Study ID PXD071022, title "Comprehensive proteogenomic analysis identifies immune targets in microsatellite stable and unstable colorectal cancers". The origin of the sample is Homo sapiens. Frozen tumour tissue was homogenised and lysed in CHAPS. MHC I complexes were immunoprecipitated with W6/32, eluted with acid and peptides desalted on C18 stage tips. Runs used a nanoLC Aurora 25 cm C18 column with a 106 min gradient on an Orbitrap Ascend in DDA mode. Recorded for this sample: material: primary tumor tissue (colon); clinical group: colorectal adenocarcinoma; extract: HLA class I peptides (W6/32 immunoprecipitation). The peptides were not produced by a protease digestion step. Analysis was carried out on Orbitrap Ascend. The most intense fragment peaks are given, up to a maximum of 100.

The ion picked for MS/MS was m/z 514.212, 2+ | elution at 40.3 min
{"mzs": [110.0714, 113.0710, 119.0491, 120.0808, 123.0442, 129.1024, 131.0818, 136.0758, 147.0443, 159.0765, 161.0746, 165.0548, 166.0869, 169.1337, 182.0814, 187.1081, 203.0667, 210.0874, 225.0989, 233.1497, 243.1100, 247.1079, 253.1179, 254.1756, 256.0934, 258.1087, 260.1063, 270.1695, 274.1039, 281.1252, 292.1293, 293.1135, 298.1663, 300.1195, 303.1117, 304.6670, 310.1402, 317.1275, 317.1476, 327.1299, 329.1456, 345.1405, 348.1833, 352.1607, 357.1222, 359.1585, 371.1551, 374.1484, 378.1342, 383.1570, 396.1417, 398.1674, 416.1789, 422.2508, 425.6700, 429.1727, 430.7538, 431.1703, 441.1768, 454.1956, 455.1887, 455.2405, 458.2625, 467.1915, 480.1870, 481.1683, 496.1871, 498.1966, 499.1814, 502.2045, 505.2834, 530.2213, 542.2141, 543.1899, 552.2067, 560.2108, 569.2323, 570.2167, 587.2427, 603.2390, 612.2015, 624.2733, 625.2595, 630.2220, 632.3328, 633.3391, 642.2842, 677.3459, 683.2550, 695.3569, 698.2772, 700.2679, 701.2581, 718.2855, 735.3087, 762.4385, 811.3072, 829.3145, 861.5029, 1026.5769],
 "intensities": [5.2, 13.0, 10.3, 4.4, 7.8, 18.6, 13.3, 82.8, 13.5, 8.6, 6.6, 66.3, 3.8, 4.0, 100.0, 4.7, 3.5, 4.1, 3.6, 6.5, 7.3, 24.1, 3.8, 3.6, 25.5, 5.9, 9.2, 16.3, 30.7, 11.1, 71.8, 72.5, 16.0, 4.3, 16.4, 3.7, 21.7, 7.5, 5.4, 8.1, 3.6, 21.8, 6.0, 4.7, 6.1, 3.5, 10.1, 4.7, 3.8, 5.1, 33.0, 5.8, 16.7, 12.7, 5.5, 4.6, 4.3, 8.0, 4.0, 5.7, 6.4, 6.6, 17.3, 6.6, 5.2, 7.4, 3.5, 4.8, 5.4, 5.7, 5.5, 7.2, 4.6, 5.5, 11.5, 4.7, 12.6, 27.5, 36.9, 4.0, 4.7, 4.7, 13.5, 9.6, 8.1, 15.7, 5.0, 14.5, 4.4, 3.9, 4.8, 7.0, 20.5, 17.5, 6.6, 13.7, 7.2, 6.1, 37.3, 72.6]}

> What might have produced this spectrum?
ASDAANGMQY (99%)

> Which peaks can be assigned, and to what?
- 131.0818: a2
- 136.0758: immonium Y
- 159.0765: b2
- 182.0814: y1
- 203.0667: internal-SD
- 243.1100: internal-ANG
- 256.0934: b3-18
- 258.1087: internal-DAA
- 260.1063: internal-MQ
- 274.1039: b3
- 292.1293: y2-18
- 293.1135: y2-17
- 303.1117: internal-NGM
- 310.1402: y2
- 317.1275: internal-GMQ
- 317.1476: a4
- 327.1299: b4-18
- 345.1405: b4
- 374.1484: internal-ANGM
- 398.1674: b5-18
- 416.1789: b5
- 431.1703: internal-NGMQ
- 441.1768: y3
- 530.2213: b6
- 569.2323: b7-18
- 570.2167: b7-17
- 587.2427: b7
- 700.2679: b8-18
- 701.2581: b8-17
- 718.2855: b8
- 829.3145: b9-17

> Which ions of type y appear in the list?
y1, y2 and y3.

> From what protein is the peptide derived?
Tyrosine-protein kinase receptor Tie-1 (TIE1, P35590), residues 960 to 969.

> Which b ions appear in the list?
b2, b3, b4, b5, b6, b7 and b8.

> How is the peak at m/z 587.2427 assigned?
It is b7 at m/z 587.2427: the first 7 residues (ASDAANG), charge 1+.